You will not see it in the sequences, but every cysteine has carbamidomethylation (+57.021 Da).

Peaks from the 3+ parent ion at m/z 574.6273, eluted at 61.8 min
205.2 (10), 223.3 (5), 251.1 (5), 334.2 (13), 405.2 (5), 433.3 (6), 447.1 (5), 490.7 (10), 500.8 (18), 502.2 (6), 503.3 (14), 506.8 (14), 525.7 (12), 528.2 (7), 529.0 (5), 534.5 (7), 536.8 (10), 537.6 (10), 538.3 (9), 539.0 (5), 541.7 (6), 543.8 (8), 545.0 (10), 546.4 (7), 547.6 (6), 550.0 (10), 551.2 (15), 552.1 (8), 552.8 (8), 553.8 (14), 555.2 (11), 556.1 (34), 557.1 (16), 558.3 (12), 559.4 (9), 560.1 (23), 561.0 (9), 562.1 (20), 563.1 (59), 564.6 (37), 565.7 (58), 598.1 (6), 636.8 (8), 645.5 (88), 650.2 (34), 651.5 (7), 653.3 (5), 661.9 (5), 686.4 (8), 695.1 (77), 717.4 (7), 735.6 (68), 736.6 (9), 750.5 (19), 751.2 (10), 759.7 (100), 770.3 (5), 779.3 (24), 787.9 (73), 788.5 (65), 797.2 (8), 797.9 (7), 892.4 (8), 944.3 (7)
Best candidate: FGEVFHINKPEYNK
Match probability: 99%
Elemental formula: C81H116N20O22; Calculated mass: 1720.8573 Da; Precursor mass error: +1.6 ppm; Matched intensity: 40%; Backbone bonds with an ion: 8 of 13; Protein: Phosducin-like protein 2 (PLP2, Q12017); Protein positions: 96-109; Neutral mass: 1720.860 Da
Peaks accounted for:
ion	m/z
y5	650.2
y7	892.4
y7++	447.1
y8++	503.3
y10++	645.5
y11++	695.1
y12++	759.7
y12+++	506.8
y13++	787.9
y13+++	525.7
b2	205.2
b3	334.2
b4	433.3
b6	717.4
b8	944.3
b9++	536.8
a4	405.2

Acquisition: Sample from Saccharomyces cerevisiae. Enzyme used for proteolysis: trypsin. The instrument in this experiment was LTQ Orbitrap. Fragment m/z values are accurate only to about 0.5.